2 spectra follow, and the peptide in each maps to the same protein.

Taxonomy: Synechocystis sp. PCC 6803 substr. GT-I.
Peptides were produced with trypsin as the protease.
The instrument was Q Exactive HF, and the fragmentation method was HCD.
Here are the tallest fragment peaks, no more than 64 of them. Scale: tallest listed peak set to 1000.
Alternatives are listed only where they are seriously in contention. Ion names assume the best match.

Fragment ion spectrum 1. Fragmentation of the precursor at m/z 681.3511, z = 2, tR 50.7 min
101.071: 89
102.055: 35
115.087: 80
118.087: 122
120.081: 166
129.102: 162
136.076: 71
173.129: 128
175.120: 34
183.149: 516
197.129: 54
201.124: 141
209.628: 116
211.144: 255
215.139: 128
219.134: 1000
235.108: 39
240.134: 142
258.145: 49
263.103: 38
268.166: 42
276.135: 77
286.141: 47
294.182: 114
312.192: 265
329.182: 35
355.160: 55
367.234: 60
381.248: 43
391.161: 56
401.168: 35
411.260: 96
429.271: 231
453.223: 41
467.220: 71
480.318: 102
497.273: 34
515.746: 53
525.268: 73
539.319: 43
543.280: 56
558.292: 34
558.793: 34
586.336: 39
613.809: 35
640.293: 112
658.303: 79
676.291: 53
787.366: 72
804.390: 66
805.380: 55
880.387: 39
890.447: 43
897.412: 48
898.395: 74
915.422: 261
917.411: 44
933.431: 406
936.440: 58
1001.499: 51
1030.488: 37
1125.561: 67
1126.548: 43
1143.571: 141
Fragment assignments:
y1	118.087
y2	219.134
y4	429.271
b2	258.145
b5	543.280
b6	658.303
b7	805.380
b8	933.431
b8 2+	467.220
b9	1030.488
b9 2+	515.746
b10	1143.571
y2-H2O	201.124
y4-H2O	411.260
y5-H2O	539.319
b2-H2O	240.134
b3-H2O	355.160
b5-H2O	525.268
b6-H2O	640.293
b7-H2O	787.366
b8-H2O	915.422
b10-H2O	1125.561
b10-NH3	1126.548
b11-H2O 2+	613.809
a1	102.055
PI-CO internal	183.149
IT-H2O internal	197.129
PI internal	211.144
IT internal	215.139
DF-CO internal	235.108
DF internal	263.103
FQ internal	276.135
DGI internal	286.141
PIT-H2O internal	294.182
PIT internal	312.192
DFQ internal	391.161
DGID internal	401.168
Q immonium	101.071
F immonium	120.081
Plausible peptides:
1. EKDGIDFQPITV | very strong

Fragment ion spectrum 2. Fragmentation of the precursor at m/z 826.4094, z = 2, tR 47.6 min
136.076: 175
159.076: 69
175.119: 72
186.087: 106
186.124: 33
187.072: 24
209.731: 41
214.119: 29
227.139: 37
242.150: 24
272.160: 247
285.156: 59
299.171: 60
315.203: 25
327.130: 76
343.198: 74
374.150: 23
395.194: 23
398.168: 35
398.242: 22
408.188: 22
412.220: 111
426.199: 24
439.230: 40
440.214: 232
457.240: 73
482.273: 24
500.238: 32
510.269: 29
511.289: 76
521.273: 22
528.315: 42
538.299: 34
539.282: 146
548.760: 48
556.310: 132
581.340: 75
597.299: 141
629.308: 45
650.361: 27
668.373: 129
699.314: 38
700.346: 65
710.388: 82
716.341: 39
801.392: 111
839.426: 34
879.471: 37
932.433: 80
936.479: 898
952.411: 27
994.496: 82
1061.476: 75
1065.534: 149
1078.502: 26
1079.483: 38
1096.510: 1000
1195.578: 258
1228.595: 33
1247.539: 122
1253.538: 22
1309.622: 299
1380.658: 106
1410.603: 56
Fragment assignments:
y1	175.119
y4	510.269
y5	597.299
y6	710.388
y7	839.426
y8	936.479
y9	1096.510
y9 2+	548.760
y10	1195.578
y11	1309.622
y12	1380.658
b2	159.076
b3	272.160
b4	343.198
b5	457.240
b6	556.310
b7	716.341
y9-H2O	1078.502
y9-NH3	1079.483
b5-H2O	439.230
b5-NH3	440.214
b6-H2O	538.299
b6-NH3	539.282
b7-NH3	699.314
a4	315.203
a6	528.315
AN internal	186.087
NV-CO internal	186.124
NV internal	214.119
GLA internal	242.150
ANV internal	285.156
LAN internal	299.171
NVC[+57.0215] internal	374.150
LANV internal	398.242
Plausible peptides:
1. TGLANVC[+57.0215]PEISSFTR | very strong

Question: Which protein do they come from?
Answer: Photosystem II extrinsic protein O (psbO, P10549).

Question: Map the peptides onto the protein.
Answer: TGLANVCPEISSFTR (42-56), EKDGIDFQPITV (126-137).

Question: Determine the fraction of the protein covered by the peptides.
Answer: Coverage = 27/274 residues = 10%.